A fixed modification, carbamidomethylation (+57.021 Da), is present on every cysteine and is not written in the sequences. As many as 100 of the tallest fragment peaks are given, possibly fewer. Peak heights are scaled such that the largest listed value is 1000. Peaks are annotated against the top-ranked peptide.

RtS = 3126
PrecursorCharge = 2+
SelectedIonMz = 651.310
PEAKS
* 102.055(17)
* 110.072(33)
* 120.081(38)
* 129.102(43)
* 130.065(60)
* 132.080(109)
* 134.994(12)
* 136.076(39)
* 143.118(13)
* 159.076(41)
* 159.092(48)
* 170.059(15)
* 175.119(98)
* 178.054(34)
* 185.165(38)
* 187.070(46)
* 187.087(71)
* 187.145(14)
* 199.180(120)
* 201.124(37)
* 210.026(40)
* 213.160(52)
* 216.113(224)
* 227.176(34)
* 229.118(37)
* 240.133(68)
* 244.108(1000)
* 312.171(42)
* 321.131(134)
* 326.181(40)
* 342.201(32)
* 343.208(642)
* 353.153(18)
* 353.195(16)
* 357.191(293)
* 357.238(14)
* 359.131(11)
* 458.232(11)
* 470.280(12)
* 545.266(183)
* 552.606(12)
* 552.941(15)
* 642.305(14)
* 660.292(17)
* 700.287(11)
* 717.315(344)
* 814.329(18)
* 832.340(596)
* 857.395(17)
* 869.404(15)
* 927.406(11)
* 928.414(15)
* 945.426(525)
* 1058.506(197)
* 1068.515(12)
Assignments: 159.092 imm. W; 175.119 y1; 199.180 int(LL-CO); 201.124 int(LD-CO); 216.113 a2; 227.176 int(LL); 229.118 int(LD); 244.108 b2; 326.181 y3-NH3; 342.201 int(LLD); 343.208 y3; 357.191 b3; 458.232 y4; 470.280 b4; 545.266 y5; 642.305 p-H2O²⁺; 660.292 y6; 700.287 y7-NH3; 717.315 y7; 814.329 y8-H2O; 832.340 y8; 927.406 y9-H2O; 945.426 y9; 1058.506 y10
Proposed peptides:
  GWLLDGDSDPAR (99%)
PTMs: none | Share of listed intensity explained: 80% | Backbone bonds with an ion: 9 of 11 | Precursor neutral mass: 1300.605 Da

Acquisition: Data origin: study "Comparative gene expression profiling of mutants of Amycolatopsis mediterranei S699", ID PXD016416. Sample: Amycolatopsis mediterranei S699. Peptides were produced with trypsin as the protease. Analysis was carried out on Q Exactive.